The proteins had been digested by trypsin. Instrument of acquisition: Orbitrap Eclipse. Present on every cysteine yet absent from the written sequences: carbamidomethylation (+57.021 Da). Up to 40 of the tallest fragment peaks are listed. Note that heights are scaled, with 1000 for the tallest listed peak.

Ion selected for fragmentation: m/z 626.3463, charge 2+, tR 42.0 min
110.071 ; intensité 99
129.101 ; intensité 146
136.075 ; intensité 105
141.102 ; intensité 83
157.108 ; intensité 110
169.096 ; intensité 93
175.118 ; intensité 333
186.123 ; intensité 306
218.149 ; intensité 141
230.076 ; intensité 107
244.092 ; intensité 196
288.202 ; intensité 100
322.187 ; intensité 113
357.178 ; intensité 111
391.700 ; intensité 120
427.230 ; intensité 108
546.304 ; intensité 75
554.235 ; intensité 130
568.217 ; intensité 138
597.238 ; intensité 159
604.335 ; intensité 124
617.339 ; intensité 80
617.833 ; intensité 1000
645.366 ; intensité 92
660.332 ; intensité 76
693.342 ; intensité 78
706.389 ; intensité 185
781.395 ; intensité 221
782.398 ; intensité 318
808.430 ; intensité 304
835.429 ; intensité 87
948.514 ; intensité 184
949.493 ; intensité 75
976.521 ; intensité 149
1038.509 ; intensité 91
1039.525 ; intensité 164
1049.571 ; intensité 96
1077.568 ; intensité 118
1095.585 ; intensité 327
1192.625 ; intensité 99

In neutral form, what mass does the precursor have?
1250.678 Da. Working: subtract the proton mass 1.00728 from the m/z, then multiply by 2.

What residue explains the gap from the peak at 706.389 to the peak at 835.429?
The residue matching the gap of 129.040 is glutamate (E), residue mass 129.043.

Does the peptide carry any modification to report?
No, nothing to report.

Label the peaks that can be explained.
y1 +R 175.118
y6 706.389
y7 +E 835.429
y8 +I 948.514
y9 +F 1095.585
b4 546.304
b5 +V 645.366
b6 +Y 808.430
b8 +PA 976.521
b9 +T 1077.568
y1-H2O 157.108
y4-NH3 427.230
a9 1049.571
prec-H2O²⁺ 617.339
prec-NH3²⁺ 617.833
int PA-CO 141.102
int PA 169.096
immonium Y 136.075

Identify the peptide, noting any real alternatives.
  RFIEVYPATR (99%)

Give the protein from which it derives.
RNA recognition motif-containing protein (TGME49_236540, S8EZK4), residues 236 to 245.

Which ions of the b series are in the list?
b4, b5, b6, b8 and b9.

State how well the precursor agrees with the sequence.
The theoretical value, m/z 626.3459, yields a relative error of +0.7 ppm.